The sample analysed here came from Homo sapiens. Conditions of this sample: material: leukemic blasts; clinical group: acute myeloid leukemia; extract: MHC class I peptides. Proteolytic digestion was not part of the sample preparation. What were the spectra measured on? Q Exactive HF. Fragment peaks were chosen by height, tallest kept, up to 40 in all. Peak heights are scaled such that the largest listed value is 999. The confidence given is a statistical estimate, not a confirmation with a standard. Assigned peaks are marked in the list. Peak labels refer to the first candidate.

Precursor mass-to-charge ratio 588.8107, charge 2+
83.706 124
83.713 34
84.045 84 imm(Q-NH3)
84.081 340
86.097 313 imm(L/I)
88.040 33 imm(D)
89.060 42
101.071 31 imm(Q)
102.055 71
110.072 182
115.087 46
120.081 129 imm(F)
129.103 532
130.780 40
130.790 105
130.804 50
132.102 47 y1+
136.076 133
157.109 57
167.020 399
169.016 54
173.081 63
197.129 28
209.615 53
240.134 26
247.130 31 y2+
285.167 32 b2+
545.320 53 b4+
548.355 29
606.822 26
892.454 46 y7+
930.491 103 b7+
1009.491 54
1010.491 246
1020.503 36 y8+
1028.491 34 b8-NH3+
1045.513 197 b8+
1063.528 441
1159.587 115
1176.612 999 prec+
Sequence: RQFLNRDDI, 99%
Elemental formula: C50H81N17O16; Error: +1.8 ppm; Explained intensity: 40%; Bond coverage: 5 of 8; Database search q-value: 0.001; Organism: Homo sapiens; Order not fixed by the main ion series: F3-L4, N5-D7